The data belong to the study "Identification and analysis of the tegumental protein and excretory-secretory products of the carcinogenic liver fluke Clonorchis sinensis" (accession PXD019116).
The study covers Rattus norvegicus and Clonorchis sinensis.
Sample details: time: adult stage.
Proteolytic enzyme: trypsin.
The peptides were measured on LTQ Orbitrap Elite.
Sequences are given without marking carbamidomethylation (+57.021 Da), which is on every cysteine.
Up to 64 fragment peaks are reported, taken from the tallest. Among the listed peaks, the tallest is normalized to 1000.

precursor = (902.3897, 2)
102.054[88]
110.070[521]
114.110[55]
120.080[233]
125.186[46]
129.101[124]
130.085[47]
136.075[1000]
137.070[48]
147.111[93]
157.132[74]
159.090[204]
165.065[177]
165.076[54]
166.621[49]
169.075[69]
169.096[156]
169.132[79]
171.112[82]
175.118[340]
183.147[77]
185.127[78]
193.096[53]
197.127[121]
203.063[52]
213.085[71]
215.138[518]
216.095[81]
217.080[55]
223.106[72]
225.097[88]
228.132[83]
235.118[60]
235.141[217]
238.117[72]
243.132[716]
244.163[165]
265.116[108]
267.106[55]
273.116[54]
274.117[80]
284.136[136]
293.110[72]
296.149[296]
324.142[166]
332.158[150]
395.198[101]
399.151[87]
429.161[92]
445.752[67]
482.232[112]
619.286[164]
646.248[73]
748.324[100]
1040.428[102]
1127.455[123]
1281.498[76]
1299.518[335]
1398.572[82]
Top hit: LEYVGDSYEEHSYGR, probability 0.99
Elemental formula: C79H110N20O29; Intensity explained: 54%; Bond coverage: 10 of 14; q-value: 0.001; Measured neutral mass: 1802.765 Da
Annotated peaks: 136.075 imm Y, 243.132 b2, 110.070 imm H, 215.138 a2, 175.118 y1, 1299.518 y11, 619.286 y5, 1127.455 y9, 482.232 y4, 265.116 int(EY-CO), 1040.428 y8, 395.198 y3, 748.324 y6, 225.097 int(HS), 102.054 imm E, 1398.572 y12, 1281.498 y11-H2O, 293.110 int(EY), 267.106 int(EH), 203.063 int(DS)